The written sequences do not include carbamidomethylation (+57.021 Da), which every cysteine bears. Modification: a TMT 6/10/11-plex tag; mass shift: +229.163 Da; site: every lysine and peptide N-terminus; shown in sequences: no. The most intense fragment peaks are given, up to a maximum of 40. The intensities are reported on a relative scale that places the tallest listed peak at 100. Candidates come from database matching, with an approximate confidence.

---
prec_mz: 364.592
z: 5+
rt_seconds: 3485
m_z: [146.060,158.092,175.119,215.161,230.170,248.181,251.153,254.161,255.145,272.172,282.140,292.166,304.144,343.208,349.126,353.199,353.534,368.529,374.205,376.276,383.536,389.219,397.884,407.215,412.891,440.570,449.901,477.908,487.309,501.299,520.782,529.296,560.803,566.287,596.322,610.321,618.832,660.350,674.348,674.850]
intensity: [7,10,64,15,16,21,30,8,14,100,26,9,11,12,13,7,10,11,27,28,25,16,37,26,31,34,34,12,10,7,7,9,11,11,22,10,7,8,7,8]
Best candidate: RDHRPPCAQEAPR, 99%
Elemental formula: C72[13C]4H124N27[15N]O22S
Calculated monoisotopic mass: 1817.9270 Da
Explained intensity: 52%
Measured neutral mass: 1817.924 Da
Order not fixed by the main ion series: R1-D2, H3-C7
Interpreted peaks: 158.092 (y1-NH3), 175.119 (y1), 230.170 (whole tag), 251.153 (b2(2+)), 254.161 (y2-H2O), 255.145 (y2-NH3), 272.172 (y2), 343.208 (y3), 383.536 (b7(3+)), 389.219 (b4-NH3(2+)), 407.215 (b8(3+)), 449.901 (b9(3+)), 501.299 (b2), 566.287 (b7-NH3(2+)), 610.321 (b8(2+)), 674.348 (b9(2+)), 674.850 (b9(2+) M+1)

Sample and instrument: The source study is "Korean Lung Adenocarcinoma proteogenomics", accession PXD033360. The origin of the sample is Homo sapiens. Peptides were generated by digestion with trypsin. Setup: Q Exactive, HCD.